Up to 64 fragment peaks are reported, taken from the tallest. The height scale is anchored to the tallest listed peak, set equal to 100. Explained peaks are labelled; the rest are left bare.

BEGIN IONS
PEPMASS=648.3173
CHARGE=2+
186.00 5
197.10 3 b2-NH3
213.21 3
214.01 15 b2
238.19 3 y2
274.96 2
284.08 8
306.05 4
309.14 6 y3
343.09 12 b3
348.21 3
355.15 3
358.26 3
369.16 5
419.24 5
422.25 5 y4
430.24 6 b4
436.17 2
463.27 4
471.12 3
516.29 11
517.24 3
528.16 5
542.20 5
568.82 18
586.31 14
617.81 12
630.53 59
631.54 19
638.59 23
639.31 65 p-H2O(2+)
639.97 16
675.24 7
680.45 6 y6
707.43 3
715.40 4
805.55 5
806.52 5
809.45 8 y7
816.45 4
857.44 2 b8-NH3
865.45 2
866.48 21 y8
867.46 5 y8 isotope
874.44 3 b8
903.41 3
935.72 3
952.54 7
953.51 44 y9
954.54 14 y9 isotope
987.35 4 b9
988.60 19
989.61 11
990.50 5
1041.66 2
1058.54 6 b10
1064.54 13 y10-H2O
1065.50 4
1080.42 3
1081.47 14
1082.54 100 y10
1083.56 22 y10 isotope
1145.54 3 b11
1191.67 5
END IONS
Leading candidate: NVESGEEELASK(+4)
Probability: 0.99
Theoretical neutral mass: 1294.6190 Da | Precursor mass error: +0.8 ppm | Bond coverage: 9 of 11 | Source protein: Serine/threonine-protein phosphatase PGAM5, mitochondrial (PGAM5, Q96HS1) | Taxon: Homo sapiens | Neutral mass: 1294.620 Da | Residues whose order the peaks leave open: N1-V2

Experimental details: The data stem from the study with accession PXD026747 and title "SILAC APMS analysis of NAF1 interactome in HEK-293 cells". The sample material stems from Homo sapiens. enzyme=trypsin. Instrument used: LTQ Orbitrap Elite. The fragment scans are low resolution (about ±0.5 m/z).